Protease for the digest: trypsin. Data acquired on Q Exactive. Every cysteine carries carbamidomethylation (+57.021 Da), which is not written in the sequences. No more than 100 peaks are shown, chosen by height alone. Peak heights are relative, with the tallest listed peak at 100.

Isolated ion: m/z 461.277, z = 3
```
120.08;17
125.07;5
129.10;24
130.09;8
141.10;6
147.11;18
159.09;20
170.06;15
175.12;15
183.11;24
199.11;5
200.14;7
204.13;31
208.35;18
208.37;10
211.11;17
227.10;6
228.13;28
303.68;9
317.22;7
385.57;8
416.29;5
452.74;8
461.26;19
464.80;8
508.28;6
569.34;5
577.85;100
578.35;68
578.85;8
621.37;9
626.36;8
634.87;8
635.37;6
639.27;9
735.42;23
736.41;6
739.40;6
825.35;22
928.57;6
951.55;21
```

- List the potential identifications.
  INPEKIRDVIGK (confident)

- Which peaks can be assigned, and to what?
  y(1) (147.11), y(2) (204.13), y(3) (317.22), y(4) (416.29), y(8)²⁺ (464.80), y(10)²⁺ (577.85), y(10)³⁺ (385.57), y(11)²⁺ (634.87), b(2) (228.13), y(1)-H2O (129.10), y(1)-NH3 (130.09), y(10)-NH3²⁺ (569.34), y(11)-NH3²⁺ (626.36), b(2)-NH3 (211.11), a(2) (200.14), PE-CO internal (199.11), PE internal (227.10), y(10)²⁺ M+1 (578.35), y(10)²⁺ M+2 (578.85), y(11)²⁺ M+1 (635.37)